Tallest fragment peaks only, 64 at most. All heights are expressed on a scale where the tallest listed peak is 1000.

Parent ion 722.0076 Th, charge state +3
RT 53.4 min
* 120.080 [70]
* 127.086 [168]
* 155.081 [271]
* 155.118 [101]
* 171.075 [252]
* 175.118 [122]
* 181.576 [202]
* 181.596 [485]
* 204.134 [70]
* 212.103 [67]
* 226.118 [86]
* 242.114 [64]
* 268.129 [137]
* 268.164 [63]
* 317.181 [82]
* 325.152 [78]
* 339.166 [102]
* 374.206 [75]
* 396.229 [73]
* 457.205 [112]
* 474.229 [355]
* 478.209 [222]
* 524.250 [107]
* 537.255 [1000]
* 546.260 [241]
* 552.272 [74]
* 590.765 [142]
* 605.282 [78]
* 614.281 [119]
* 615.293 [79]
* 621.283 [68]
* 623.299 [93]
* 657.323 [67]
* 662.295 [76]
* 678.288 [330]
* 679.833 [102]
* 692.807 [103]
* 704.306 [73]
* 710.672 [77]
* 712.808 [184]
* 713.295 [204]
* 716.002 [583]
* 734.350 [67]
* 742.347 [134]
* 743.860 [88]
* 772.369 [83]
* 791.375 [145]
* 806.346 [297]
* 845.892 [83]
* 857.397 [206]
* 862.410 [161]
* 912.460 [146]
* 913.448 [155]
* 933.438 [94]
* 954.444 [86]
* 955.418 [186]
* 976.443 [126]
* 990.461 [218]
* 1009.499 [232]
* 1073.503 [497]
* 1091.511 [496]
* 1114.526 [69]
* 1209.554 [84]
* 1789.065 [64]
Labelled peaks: 127.086 (int. GP-CO), 155.081 (int. GP), 171.075 (int. P[+15.9949]G), 175.118 (y1), 226.118 (int. AGP), 242.114 (int. P[+15.9949]GA), 268.129 (int. GPP[+15.9949]), 268.164 (int. PGL), 325.152 (int. GPP[+15.9949]G), 339.166 (int. AGPP[+15.9949]), 457.205 (y4-NH3), 474.229 (y4), 524.250 (b7), 537.255 (y10^2+), 678.288 (y6), 716.002 (parent-H2O^3+), 734.350 (b9), 742.347 (y7-CH4SO), 772.369 (y16^2+), 791.375 (b10), 806.346 (y7), 862.410 (b11), 933.438 (b12), 954.444 (y20^2+), 976.443 (y9), 990.461 (b13), 1009.499 (y10-CH4SO), 1073.503 (y10), 1091.511 (b14)
Best candidate: GAAGPP[+15.9949]GPP[+15.9949]GAAGTPGLQGM[+15.9949]P[+15.9949]GER
Confidence in the match: tentative
Not ruled out: GAAGPPGP[+15.9949]P[+15.9949]GAAGTPGLQGM[+15.9949]P[+15.9949]GER [doubtful]
Measured neutral mass: 2163.001 Da

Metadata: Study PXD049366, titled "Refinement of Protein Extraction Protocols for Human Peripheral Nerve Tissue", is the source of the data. Organism(s): Homo sapiens. Experimental condition: material: sural nerve tissue, fresh frozen; extract: 8 M urea, Bioruptor sonication. Proteins were cut into peptides with trypsin. Acquisition details: instrument Orbitrap Eclipse, fragmentation HCD.